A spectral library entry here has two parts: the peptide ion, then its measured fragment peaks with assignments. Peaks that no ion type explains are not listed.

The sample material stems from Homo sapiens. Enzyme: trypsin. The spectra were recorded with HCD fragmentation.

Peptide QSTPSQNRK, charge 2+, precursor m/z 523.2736
101.071 5 a1
129.102 6 y1-H2O
130.086 2 y1-NH3
147.112 5 y1
188.103 4 a2
198.087 9 b2-H2O
199.072 3 b2-NH3
216.097 13 b2
299.134 8 b3-H2O
303.213 2 y2
317.144 7 b3
356.198 1 y6-H2O^2
356.690 5 y6-NH3^2
365.203 33 y6^2
406.721 10 y7-H2O^2
415.726 11 y7^2
417.256 3 y3
441.214 3 b8-H2O^2
450.220 13 b8^2
514.267 74 prec-H2O^2
514.761 100 prec-NH3^2
545.314 4 y4
632.345 8 y5
712.371 3 y6-NH3
729.398 48 y6
830.446 12 y7
917.477 6 y8
Conf.: confident

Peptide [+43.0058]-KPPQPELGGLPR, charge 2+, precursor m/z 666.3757
175.119 11 y1
195.113 3 int. PP
198.124 5 int. PQ-CO
226.119 24 int. PQ
228.134 9 int. LGG
241.166 5 a2
251.150 7 b2-H2O
252.134 16 b2-NH3
255.146 6 y2-NH3
269.161 6 b2
272.172 6 y2
323.172 13 int. PPQ
349.187 4 b3-NH3
366.213 5 b3
419.743 5 y8^2
474.767 6 y9-H2O^2
477.246 6 b4-NH3
494.273 4 b4
499.300 8 y5
532.299 9 y10^2
580.825 98 y11^2
612.383 10 y6
838.479 96 y8
949.511 5 y9-NH3
966.539 9 y9
1046.569 3 y10-NH3
1063.591 100 y10
1160.645 6 y11
Conf.: confident

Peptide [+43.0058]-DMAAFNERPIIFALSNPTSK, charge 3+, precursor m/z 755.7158
104.053 72 Imm-M
120.081 53 Imm-F
129.102 7 y1-H2O
131.045 6 a1
147.112 8 y1
159.039 8 b1
183.149 7 int. PI-CO
191.117 6 int. AF-CO
201.123 7 int. LS
203.084 5 int. MA
211.143 7 int. PI
219.112 9 int. AF
233.164 4 int. IF-CO
234.144 13 y2
261.159 5 int. IF
262.085 11 a2
272.069 9 b2-H2O
274.121 5 int. MAA
290.080 88 b2
343.105 8 b3-H2O
361.117 100 b3
414.233 7 y4-H2O
432.155 39 b4
432.246 40 y4
489.707 5 b8^2
529.266 4 y5-NH3
546.287 17 y5
547.263 6 int. FNER
633.319 40 y6
651.313 4 b11^2
722.418 9 y13^2
746.403 34 y7
786.938 8 y14^2
817.439 30 y8
843.959 28 y15^2
908.986 4 y16-NH3^2
917.493 56 y16^2
944.004 4 y17-H2O^2
944.504 6 y17-NH3^2
953.012 56 y17^2
964.507 23 y9
978.407 11 b8
988.532 27 y18^2
1054.052 5 y19^2
1077.595 7 y10
1188.543 16 b10
1287.729 5 y12
1301.629 16 b11
Conf.: confident

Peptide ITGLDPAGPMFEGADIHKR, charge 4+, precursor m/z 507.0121
102.056 17 Imm-E
104.053 18 Imm-M
110.072 20 Imm-H
120.081 100 Imm-F
175.119 47 y1
187.144 34 a2
215.141 27 b2
226.119 22 int. PAG
244.165 20 a3
254.151 13 b3-H2O
277.183 14 y4^2
303.214 22 y2
387.187 34 int. TGLD
398.725 23 y7^2
440.274 38 y3
454.240 18 y8-H2O^2
482.261 14 b5-H2O
500.272 48 b5
536.781 31 y9^2
553.358 46 y4
602.299 16 y10^2
668.384 23 y5
679.337 17 y12^2
725.382 17 b8
796.442 83 y7
925.485 45 y8
1072.554 32 y9
Conf.: confident

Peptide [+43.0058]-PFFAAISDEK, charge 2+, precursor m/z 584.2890
102.055 7 Imm-E
113.071 39 a1
120.081 46 Imm-F
129.102 14 y1-H2O
130.086 7 y1-NH3
141.065 100 b1
147.112 15 y1
157.133 27 int. AI-CO
173.128 20 int. IS-CO
185.128 26 int. AI
201.123 22 int. IS
258.143 12 y2-H2O
260.139 23 a2
276.155 17 y2
288.133 75 b2
391.182 11 y3
407.205 9 a3
435.201 26 b3
478.213 27 y4
506.238 14 b4
591.297 15 y5
662.334 33 y6
733.370 51 y7
880.437 47 y8
1027.506 15 y9
Conf.: confident